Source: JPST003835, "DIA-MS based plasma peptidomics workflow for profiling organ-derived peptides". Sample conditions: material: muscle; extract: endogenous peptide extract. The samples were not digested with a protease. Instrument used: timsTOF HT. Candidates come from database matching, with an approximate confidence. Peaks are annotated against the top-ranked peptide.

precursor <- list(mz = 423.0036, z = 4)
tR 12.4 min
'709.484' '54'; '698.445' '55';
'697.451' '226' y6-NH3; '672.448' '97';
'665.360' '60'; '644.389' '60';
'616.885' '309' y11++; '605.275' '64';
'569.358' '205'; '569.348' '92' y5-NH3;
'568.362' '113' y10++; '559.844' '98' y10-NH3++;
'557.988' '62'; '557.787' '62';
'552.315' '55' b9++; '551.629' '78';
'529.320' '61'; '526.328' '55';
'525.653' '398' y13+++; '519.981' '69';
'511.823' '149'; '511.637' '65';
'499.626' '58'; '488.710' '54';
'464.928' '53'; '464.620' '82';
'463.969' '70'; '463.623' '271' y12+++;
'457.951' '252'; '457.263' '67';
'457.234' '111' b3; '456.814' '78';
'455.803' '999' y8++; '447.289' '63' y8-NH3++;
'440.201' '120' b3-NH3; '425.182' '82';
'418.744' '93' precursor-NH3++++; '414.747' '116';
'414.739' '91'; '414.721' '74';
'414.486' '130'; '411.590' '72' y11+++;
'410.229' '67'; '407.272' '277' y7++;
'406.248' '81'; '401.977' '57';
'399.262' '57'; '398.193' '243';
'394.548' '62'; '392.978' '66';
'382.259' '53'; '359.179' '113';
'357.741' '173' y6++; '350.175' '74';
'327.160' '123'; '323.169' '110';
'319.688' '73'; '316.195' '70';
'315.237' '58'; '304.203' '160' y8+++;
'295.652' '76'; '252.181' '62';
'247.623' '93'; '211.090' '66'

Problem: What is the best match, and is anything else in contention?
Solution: NWRPPQPVKGRVVR
Confidence: near certain

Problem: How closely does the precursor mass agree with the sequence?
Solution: Error +6.3 ppm vs. calculated m/z 423.0009.